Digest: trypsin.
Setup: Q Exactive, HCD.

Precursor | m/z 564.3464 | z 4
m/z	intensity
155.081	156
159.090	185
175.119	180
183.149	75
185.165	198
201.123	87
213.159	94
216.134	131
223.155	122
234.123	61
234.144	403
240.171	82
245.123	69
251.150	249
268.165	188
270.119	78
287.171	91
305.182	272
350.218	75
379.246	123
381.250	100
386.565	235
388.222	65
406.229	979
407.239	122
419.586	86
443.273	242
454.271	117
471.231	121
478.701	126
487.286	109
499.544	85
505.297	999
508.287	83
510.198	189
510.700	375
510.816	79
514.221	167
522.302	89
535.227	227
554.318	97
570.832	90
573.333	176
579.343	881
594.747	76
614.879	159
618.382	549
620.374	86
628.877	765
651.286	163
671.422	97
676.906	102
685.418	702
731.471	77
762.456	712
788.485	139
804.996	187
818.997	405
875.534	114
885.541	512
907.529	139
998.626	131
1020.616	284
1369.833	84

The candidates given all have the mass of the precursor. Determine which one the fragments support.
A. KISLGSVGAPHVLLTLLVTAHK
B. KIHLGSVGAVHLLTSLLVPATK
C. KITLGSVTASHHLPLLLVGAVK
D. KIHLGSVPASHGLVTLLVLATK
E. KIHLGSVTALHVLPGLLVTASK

E.

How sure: 99%
Identified fragments: 155.081 [int PG], 185.165 [int VL-CO], 201.123 [int VT], 213.159 [int VL], 216.134 [y(2)-H2O], 223.155 [int IH-CO], 234.144 [y(2)], 251.150 [int IH], 268.165 [int LPG], 287.171 [y(3)-H2O], 305.182 [y(3)], 350.218 [int LHV], 379.246 [b(3)], 381.250 [int LPGL], 386.565 [b(11)³⁺], 388.222 [y(4)-H2O], 406.229 [y(4)], 419.586 [b(12)³⁺], 443.273 [y(9)²⁺], 454.271 [b(9)²⁺], 487.286 [y(5)-H2O], 505.297 [y(5)], 510.816 [b(10)²⁺], 570.832 [b(11)-NH3²⁺], 579.343 [b(11)²⁺], 618.382 [y(6)], 628.877 [b(12)²⁺], 676.906 [b(13)-NH3²⁺], 685.418 [b(13)²⁺], 731.471 [y(7)], 762.456 [b(15)²⁺], 788.485 [y(8)], 818.997 [b(16)²⁺], 875.534 [b(17)²⁺], 885.541 [y(9)], 907.529 [b(9)], 998.626 [y(10)], 1020.616 [b(10)], 1369.833 [b(13)]